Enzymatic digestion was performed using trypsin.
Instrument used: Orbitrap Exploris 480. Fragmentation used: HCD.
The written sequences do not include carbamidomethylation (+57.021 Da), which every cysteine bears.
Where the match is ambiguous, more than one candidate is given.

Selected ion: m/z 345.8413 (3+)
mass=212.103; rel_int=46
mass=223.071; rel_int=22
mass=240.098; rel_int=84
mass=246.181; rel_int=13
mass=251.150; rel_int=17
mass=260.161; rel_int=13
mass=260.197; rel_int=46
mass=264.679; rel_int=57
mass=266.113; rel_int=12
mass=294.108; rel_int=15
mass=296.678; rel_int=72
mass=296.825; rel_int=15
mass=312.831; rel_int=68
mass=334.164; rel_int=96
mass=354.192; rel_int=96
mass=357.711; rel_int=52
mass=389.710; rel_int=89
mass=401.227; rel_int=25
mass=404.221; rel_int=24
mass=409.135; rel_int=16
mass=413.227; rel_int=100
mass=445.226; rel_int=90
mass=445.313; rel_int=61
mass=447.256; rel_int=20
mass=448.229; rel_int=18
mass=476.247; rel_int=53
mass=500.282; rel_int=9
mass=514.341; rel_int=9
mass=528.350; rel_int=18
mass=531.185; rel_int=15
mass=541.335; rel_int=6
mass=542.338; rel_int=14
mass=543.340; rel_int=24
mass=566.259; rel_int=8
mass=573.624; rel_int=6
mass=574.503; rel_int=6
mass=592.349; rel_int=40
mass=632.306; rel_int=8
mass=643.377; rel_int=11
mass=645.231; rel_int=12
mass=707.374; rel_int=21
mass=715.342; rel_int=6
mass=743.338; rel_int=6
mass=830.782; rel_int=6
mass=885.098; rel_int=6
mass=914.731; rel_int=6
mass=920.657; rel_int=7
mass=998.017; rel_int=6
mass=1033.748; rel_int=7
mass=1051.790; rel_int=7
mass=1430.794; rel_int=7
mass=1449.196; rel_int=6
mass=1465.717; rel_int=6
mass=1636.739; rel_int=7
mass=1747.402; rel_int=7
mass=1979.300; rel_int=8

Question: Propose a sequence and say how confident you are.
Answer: EQADM(ox)GKLK
ID confidence: very strong

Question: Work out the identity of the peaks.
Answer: b2-H2O at 240.10, y2 at 260.20, y5-CH4SO²⁺ at 264.68, y5²⁺ at 296.68, y6²⁺ at 354.19, y7-CH4SO²⁺ at 357.71, y7²⁺ at 389.71, y8-NH3²⁺ at 445.23, y4 at 445.31, y5-CH4SO at 528.35, y5 at 592.35, y6-CH4SO at 643.38, y6 at 707.37

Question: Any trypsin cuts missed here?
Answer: 1 (after K7).

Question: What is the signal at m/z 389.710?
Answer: m/z 389.710 is due to y7²⁺, that is, the last 7 residues (ADMGKLK), charge 2+.

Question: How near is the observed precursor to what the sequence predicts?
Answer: The theoretical value, m/z 345.8428, yields a relative error of -4.4 ppm.

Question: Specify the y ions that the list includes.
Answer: y2, y4, y5, y6 and y7.